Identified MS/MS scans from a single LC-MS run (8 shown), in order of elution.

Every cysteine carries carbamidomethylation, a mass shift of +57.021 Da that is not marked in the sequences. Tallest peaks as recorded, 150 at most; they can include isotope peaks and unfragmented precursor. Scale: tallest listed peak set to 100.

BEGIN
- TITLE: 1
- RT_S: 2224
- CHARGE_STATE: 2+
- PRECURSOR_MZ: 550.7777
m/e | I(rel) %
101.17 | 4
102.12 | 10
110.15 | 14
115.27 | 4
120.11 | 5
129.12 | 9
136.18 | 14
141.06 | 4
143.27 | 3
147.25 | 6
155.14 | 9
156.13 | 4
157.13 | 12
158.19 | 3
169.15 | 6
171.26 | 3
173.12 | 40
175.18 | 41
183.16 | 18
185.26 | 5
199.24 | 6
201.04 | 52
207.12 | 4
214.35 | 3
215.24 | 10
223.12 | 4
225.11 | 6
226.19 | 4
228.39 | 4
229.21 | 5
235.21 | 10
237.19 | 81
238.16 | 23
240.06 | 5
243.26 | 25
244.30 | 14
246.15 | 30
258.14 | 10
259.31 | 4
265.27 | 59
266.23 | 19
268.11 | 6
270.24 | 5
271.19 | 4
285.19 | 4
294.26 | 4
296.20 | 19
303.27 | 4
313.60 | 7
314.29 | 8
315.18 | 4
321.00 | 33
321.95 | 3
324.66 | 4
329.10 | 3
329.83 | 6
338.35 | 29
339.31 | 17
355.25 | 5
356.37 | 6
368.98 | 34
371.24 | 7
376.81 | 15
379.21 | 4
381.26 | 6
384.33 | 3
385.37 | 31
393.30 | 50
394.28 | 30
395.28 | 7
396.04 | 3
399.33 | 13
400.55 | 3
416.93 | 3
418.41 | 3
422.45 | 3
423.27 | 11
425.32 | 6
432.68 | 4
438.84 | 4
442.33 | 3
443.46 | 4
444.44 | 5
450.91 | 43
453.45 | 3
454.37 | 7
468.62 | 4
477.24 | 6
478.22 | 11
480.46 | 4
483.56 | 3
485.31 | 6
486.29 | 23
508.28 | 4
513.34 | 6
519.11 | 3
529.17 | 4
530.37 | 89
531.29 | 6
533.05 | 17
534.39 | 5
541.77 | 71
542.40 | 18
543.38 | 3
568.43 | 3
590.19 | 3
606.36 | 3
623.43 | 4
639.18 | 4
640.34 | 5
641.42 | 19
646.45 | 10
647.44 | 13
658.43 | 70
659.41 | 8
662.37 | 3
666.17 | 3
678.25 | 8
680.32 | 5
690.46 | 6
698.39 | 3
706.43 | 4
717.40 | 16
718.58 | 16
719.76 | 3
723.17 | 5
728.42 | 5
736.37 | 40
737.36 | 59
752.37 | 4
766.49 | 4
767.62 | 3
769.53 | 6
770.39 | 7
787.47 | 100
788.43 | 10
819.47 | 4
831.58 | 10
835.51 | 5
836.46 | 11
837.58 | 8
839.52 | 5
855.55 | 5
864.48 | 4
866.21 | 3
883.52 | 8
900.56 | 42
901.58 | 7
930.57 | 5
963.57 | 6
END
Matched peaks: 175.18 is y1; 246.15 is y2; 393.30 is y3; 530.37 is y4; 658.43 is y5; 787.47 is y6; 900.56 is y7; 450.91 is y7^2; 486.29 is y8^2; 201.04 is b2; 314.29 is b3; 855.55 is b7; 157.13 is y1-H2O; 229.21 is y2-NH3; 513.34 is y4-NH3; 641.42 is y5-NH3; 770.39 is y6-NH3; 883.52 is y7-NH3; 183.16 is b2-H2O; 296.20 is b3-H2O; 425.32 is b4-H2O; 102.12 is a1; 173.12 is a2; 541.77 is precursor-H2O^2; 110.15 is imm(H); 120.11 is imm(F); 531.29 is y4+i; 659.41 is y5+i; 788.43 is y6+i; 901.58 is y7+i
Call: EALEQHFAR - very strong, 99%

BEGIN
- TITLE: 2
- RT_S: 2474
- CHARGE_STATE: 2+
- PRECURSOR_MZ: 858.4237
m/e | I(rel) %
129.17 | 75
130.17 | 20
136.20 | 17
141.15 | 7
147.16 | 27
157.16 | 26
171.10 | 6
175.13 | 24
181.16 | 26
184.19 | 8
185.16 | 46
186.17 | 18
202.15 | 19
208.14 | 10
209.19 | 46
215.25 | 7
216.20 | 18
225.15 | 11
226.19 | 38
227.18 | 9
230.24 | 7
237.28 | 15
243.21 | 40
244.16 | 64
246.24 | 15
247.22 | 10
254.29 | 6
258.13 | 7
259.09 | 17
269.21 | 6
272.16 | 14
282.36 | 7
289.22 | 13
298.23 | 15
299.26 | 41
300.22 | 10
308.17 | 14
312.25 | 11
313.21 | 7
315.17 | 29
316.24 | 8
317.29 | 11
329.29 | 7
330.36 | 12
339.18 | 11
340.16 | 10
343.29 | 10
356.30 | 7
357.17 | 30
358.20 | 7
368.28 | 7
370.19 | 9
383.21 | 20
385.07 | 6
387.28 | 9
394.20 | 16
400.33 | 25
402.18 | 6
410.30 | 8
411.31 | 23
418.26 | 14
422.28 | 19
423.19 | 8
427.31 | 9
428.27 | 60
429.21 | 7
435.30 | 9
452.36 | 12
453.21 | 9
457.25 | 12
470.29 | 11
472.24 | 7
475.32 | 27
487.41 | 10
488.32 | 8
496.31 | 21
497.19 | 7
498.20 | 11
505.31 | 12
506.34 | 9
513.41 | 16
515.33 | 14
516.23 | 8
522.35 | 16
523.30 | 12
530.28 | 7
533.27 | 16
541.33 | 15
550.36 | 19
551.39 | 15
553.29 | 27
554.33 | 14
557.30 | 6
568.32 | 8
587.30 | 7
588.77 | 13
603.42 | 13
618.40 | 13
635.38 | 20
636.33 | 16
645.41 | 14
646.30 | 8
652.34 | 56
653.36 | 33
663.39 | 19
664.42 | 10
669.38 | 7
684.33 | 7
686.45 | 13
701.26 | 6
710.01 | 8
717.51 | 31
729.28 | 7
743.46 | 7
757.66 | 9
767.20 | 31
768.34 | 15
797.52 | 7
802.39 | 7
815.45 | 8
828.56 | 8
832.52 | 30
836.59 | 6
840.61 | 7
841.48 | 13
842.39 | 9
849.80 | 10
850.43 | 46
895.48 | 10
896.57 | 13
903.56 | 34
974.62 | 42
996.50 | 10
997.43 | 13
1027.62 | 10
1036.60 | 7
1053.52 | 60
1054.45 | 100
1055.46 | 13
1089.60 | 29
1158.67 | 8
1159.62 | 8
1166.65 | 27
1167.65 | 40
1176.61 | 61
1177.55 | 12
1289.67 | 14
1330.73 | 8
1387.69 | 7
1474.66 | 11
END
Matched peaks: 175.13 is y1; 289.22 is y2; 452.36 is y3; 553.29 is y4; 652.34 is y5; 767.20 is y6; 895.48 is y7; 996.50 is y8; 1053.52 is y9; 1166.65 is y10; 243.21 is b2; 330.36 is b3; 387.28 is b4; 550.36 is b5; 663.39 is b6; 157.16 is y1-H2O; 272.16 is y2-NH3; 225.15 is b2-H2O; 226.19 is b2-NH3; 312.25 is b3-H2O; 370.19 is b4-NH3; 533.27 is b5-NH3; 645.41 is b6-H2O; 215.25 is a2; 522.35 is a5; 635.38 is a6 or y5-NH3; 136.20 is imm(Y); 664.42 is b6+i; 768.34 is y6+i
Call: KNSGYIGTQDVTYNR - very strong, 99%

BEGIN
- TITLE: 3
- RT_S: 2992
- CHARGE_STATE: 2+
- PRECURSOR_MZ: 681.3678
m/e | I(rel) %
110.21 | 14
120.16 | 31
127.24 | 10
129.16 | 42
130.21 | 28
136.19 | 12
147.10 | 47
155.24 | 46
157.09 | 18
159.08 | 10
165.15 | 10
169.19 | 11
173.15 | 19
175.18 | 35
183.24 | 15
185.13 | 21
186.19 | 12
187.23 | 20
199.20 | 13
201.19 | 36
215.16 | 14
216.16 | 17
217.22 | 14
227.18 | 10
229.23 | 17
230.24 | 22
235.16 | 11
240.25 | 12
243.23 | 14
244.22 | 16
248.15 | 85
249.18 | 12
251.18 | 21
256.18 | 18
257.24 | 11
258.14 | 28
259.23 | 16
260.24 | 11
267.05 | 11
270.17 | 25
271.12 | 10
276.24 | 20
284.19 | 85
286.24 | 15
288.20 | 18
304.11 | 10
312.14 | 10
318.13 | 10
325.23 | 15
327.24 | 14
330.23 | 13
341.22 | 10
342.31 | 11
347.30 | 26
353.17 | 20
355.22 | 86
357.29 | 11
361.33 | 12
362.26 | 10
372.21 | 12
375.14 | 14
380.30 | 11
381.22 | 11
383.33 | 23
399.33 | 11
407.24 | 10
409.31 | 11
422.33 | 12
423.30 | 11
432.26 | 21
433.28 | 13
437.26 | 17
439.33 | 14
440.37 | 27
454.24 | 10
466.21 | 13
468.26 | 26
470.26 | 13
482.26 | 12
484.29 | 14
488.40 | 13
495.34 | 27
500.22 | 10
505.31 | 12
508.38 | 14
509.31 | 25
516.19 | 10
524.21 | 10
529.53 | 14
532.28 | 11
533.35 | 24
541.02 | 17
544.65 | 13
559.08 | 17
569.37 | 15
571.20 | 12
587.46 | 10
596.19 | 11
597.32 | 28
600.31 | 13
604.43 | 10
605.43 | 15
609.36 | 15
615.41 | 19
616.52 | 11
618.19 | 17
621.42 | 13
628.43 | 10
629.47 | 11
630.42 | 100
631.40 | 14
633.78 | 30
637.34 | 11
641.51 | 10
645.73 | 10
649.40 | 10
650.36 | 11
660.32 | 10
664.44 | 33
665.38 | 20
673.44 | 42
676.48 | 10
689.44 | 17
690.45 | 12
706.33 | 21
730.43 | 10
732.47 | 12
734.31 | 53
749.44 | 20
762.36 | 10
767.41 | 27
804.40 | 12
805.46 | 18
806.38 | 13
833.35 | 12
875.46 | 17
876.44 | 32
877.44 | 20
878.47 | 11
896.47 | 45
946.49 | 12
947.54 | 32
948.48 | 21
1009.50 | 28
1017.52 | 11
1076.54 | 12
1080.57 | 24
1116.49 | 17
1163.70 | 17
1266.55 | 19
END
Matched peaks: 147.10 is y1; 248.15 is y2; 361.33 is y3; 432.26 is y4; 689.44 is y7; 804.40 is y8; 875.46 is y9; 946.49 is y10; 201.19 is b2; 288.20 is b3; 673.44 is b7; 129.16 is y1-H2O; 270.17 is b3-H2O; 470.26 is b5-NH3; 173.15 is a2
Call: LSSQAADSAVAITK - very strong, 99%

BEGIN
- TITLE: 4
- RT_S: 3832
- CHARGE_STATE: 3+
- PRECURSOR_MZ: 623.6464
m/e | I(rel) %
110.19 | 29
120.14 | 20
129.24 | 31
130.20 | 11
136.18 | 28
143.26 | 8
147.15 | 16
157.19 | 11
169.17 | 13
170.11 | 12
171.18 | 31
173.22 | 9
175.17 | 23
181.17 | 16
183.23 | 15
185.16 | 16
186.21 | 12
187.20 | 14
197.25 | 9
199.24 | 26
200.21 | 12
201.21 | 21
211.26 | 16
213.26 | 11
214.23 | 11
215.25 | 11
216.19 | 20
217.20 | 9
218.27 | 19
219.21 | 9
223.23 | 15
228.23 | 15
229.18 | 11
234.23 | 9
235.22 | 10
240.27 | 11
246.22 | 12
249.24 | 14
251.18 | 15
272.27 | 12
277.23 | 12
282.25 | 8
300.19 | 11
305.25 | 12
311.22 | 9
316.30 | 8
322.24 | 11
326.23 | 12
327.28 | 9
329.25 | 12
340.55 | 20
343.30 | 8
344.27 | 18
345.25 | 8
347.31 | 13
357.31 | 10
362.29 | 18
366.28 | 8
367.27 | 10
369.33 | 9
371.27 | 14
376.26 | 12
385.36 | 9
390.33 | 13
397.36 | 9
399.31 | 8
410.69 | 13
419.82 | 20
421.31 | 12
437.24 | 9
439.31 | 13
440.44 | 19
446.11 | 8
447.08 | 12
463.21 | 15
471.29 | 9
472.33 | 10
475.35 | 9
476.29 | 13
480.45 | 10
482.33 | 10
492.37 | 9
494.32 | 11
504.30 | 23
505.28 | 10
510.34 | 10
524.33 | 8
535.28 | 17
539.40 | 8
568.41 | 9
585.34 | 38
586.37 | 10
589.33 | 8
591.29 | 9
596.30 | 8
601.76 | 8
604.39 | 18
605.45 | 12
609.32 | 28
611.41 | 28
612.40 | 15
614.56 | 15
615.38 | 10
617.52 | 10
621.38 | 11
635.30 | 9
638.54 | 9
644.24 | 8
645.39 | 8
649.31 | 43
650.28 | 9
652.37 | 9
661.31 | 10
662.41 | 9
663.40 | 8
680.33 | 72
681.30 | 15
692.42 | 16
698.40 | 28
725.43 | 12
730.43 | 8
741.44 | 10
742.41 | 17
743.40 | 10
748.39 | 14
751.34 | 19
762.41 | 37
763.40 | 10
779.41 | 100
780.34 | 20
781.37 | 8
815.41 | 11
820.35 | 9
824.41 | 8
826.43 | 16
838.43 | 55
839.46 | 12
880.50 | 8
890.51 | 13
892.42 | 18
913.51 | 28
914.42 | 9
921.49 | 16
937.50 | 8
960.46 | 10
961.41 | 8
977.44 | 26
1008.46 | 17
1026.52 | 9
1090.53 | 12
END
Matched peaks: 175.17 is y1; 322.24 is y2; 421.31 is y3; 535.28 is y4; 649.31 is y5; 762.41 is y6; 890.51 is y7; 977.44 is y8; 251.18 is b2; 366.28 is b3; 494.32 is b4; 609.32 is b5; 680.33 is b6; 779.41 is b7; 892.42 is b8; 476.29 is b4-H2O; 591.29 is b5-H2O; 650.28 is y5+i; 681.30 is b6+i; 763.40 is y6+i; 780.34 is b7+i
Call: HLDQDAVLSQLNNVM[+15.9949]R - very strong, 99%

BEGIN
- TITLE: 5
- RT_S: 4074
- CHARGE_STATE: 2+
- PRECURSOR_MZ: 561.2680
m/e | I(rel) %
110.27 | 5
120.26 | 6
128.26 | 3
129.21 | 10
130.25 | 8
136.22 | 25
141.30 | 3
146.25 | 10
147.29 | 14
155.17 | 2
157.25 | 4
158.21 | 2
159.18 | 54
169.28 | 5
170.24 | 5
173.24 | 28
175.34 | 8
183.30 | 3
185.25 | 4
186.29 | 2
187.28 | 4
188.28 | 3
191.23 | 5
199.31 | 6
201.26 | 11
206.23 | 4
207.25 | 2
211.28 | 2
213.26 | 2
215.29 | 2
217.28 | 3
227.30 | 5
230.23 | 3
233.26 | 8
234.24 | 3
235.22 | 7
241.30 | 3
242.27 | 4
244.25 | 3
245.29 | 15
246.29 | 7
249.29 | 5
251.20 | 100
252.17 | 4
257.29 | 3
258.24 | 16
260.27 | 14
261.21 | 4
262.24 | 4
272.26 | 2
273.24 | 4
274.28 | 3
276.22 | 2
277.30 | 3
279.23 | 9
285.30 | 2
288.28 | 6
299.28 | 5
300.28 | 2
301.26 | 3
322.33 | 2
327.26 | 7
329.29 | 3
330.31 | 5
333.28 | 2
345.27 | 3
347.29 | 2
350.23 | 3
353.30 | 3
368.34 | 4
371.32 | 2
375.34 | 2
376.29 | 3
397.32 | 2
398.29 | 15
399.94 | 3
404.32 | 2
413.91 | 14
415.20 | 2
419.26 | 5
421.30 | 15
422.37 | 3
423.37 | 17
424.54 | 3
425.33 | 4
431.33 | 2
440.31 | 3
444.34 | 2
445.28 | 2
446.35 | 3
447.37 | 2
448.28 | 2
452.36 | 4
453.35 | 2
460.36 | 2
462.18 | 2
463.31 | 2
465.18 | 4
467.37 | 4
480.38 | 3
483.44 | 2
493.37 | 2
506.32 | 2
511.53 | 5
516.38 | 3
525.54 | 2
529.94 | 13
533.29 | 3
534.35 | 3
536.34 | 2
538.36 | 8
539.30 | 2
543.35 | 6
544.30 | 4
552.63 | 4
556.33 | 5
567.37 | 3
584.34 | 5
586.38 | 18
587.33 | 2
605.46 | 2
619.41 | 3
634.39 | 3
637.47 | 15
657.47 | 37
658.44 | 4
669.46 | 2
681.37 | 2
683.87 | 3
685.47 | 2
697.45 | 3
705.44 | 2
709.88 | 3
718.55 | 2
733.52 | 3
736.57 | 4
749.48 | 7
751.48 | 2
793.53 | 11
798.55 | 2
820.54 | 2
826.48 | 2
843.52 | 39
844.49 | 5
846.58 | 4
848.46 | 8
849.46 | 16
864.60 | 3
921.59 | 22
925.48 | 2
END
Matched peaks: 147.29 is y1; 260.27 is y2; 423.37 is y3; 586.38 is y4; 657.47 is y5; 843.52 is y6; 279.23 is b2; 465.18 is b3; 536.34 is b4; 129.21 is y1-H2O; 826.48 is y6-NH3; 681.37 is b5-H2O; 251.20 is a2; 136.22 is imm(Y); 159.18 is imm(W); 424.54 is y3+i; 587.33 is y4+i; 658.44 is y5+i
Call: DYWAYYLK - very strong, 98%

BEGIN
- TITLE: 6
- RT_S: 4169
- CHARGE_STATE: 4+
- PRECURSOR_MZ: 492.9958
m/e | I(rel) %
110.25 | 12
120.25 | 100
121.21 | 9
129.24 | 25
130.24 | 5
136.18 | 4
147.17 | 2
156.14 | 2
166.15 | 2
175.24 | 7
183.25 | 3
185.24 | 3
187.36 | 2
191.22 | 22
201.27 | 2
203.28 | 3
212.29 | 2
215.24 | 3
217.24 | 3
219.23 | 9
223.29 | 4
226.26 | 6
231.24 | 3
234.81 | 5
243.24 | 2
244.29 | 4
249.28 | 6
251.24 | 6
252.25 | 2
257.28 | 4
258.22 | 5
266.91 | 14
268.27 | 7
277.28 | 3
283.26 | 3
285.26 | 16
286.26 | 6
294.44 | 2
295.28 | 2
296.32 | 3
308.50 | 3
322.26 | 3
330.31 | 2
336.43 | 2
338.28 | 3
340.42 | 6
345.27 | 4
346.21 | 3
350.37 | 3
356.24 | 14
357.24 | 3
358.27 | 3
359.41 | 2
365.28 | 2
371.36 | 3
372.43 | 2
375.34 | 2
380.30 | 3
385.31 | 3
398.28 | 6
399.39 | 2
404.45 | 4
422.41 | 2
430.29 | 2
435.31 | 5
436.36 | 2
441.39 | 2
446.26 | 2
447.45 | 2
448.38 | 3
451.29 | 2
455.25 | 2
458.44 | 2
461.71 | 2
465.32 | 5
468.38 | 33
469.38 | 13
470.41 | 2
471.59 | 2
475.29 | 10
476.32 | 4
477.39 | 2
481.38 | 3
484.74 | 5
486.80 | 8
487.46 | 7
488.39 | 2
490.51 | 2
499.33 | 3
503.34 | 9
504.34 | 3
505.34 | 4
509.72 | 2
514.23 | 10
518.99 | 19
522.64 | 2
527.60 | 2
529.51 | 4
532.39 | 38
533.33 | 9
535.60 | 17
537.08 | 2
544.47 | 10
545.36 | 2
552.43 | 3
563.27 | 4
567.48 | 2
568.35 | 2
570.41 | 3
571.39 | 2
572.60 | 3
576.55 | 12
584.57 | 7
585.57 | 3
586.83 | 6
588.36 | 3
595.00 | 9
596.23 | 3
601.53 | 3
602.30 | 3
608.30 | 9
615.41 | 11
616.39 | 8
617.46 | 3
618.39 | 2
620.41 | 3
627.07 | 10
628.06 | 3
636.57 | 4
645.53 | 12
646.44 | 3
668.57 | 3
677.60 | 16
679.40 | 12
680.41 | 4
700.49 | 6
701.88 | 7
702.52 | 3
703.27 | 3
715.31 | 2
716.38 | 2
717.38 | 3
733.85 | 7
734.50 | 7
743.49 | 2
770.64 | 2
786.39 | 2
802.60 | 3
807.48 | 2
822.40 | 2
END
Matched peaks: 175.24 is y1; 322.26 is y2; 435.31 is y3; 532.39 is y4; 266.91 is y4^2; 679.40 is y5; 518.99 is y9^2; 576.55 is y10^2; 627.07 is y11^2; 677.60 is y12^2; 535.60 is y14^3; 608.30 is y16^3; 219.23 is b2; 503.34 is b4; 486.80 is b9-H2O^2; 191.22 is a2; 475.29 is a4; 110.25 is imm(H); 120.25 is imm(F); 504.34 is b4+i; 533.33 is y4+i; 680.41 is y5+i
Call: FAFHITTDGGDKFPLM[+15.9949]R - very strong, 99%

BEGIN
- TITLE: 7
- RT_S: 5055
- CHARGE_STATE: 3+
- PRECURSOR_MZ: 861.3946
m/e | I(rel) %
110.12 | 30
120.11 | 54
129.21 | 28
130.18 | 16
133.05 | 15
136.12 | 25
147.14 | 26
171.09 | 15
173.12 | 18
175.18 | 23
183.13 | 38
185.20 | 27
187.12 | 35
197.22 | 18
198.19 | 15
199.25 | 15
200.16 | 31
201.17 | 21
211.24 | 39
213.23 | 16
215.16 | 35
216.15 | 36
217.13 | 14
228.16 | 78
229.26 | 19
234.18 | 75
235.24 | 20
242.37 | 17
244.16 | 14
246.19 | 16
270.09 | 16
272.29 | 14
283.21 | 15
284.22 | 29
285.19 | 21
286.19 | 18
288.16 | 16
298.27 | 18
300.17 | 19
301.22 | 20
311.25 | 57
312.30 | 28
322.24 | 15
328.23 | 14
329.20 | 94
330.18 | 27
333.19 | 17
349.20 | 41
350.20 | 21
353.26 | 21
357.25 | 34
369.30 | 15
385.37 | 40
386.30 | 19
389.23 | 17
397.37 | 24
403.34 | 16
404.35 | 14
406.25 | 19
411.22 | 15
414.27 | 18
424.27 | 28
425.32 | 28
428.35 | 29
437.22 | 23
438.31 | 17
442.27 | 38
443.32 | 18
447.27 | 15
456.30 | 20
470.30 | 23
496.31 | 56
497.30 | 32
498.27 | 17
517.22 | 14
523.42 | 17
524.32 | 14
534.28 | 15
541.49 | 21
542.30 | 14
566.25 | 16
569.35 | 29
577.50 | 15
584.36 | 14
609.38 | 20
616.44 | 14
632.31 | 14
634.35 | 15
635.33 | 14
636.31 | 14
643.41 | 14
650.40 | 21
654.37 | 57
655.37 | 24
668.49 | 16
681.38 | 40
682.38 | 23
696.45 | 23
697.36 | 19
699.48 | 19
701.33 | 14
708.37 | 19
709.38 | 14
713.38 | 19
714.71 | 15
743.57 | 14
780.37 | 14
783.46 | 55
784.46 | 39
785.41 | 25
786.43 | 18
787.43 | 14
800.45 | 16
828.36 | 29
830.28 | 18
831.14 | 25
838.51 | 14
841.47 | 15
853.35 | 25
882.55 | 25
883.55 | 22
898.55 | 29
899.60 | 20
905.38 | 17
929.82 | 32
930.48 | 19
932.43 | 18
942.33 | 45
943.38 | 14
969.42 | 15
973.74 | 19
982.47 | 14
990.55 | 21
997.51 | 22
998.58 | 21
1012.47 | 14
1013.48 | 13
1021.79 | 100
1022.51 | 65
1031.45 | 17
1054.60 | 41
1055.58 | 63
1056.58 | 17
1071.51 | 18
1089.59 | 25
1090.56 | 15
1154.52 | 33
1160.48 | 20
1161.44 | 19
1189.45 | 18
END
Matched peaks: 147.14 is y1; 234.18 is y2; 349.20 is y3; 496.31 is y4; 609.38 is y5; 696.45 is y6; 783.46 is y7; 882.55 is y8; 997.51 is y9; 1054.60 is y10; 681.38 is y12^2; 929.82 is y16^2; 1021.79 is y18^2; 228.16 is b2; 329.20 is b3; 442.27 is b4; 424.27 is b4-H2O; 1089.59 is b10-NH3; 200.16 is a2; 301.22 is a3; 110.12 is imm(H); 120.11 is imm(F); 1090.56 is b10-NH3+i
Call: INTLVPSHDEDFCGDVSSLFDSK - very strong, 99%

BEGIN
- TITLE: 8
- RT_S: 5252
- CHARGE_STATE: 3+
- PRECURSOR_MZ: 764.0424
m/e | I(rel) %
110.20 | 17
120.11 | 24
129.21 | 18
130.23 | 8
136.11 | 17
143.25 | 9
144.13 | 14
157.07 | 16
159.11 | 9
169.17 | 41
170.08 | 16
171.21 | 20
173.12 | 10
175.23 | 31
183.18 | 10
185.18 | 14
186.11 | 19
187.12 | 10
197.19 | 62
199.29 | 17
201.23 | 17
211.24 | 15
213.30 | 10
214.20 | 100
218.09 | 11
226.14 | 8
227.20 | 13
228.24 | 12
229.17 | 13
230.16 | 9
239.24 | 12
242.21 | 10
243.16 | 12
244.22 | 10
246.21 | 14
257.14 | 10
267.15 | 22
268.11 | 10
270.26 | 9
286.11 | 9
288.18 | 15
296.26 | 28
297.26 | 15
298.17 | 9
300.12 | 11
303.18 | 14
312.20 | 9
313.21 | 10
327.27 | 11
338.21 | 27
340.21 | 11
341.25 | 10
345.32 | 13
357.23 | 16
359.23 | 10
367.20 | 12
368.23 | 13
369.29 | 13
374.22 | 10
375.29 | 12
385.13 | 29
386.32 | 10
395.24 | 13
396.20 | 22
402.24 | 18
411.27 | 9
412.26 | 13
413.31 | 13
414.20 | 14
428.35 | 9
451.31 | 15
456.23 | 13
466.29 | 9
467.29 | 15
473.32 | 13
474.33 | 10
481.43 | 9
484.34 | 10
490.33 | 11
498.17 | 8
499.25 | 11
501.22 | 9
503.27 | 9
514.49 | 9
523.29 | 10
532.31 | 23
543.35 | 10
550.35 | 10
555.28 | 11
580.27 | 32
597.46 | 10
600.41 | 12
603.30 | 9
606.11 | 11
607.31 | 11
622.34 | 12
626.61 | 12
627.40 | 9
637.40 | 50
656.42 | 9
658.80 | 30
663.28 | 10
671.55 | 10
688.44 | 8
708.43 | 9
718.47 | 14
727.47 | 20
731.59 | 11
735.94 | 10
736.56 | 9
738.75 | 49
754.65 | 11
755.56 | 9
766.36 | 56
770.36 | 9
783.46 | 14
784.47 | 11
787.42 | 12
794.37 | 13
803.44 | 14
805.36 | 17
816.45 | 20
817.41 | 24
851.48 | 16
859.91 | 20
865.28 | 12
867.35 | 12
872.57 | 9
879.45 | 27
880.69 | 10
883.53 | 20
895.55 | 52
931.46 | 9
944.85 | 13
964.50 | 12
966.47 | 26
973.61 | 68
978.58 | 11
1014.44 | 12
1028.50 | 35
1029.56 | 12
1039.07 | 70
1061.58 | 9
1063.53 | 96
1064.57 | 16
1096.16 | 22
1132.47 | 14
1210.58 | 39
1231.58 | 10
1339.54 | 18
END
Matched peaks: 175.23 is y1; 338.21 is y2; 467.29 is y3; 580.27 is y4; 637.40 is y5; 766.36 is y6; 879.45 is y7; 966.47 is y8; 1063.53 is y9; 1210.58 is y10; 738.75 is y12^2; 803.44 is y13^2; 859.91 is y14^2; 895.55 is y15^2; 973.61 is y17^2; 1039.07 is y18^2; 1096.16 is y19^2; 214.20 is b2; 402.24 is b4; 501.22 is b5; 157.07 is y1-H2O; 385.13 is b4-NH3; 555.28 is b6-NH3; 186.11 is a2; 120.11 is imm(F); 136.11 is imm(Y); 386.32 is b4-NH3+i; 1064.57 is y9+i
Call: VNMGVAIEHEFPSIEGLEYR - very strong, 99%

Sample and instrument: The sample under study is from Salmonella phage SPN3US. The sample: material: cells; medium: M9CA medium with glucose. The sample was digested using trypsin. Acquisition was done on Orbitrap Fusion Lumos. The fragment scans are low resolution (about ±0.5 m/z).